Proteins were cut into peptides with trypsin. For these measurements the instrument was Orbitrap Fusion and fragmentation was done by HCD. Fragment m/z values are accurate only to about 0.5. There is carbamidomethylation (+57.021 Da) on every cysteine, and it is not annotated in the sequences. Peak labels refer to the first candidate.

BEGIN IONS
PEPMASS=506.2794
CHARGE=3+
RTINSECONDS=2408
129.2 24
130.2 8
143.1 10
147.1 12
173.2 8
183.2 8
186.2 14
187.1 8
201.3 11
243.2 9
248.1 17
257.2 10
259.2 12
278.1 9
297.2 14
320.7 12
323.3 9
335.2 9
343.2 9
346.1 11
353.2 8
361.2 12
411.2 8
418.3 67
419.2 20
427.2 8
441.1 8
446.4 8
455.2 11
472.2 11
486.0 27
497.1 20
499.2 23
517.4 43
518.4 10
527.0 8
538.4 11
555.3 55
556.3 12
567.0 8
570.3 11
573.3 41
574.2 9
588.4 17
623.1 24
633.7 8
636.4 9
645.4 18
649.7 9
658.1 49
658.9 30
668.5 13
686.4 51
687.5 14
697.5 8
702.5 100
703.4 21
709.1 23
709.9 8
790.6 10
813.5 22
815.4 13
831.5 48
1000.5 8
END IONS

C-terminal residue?
The residue is lysine (K).

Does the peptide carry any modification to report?
No reportable modification.

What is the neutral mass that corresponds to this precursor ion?
The neutral mass is 1515.816 Da, from (m/z − 1.00728) × 3.

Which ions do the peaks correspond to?
y_1 (147.1), y_2 (248.1), y_3 (361.2), y_4 (418.3), y_5 (517.4), y_5²⁺ (259.2), y_6 (588.4), y_7²⁺ (323.3), y_8 (702.5), y_9 (831.5), b_5 (573.3), b_6 (686.4), b_7 (815.4), b_10 (1000.5), b_5-H2O (555.3), b_3 or y_3-H2O (343.2), y_7 or y_13²⁺ (645.4), y_4 13C (419.2), y_5 13C (518.4), b_5 13C (574.2), b_6 13C (687.5), y_8 13C (703.4)

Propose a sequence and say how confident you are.
KVDETLEGGAVGLTK, probability 0.99

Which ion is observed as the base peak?
m/z 702.5 corresponds to y_8, i.e. the last 8 residues (GGAVGLTK), charge 1+.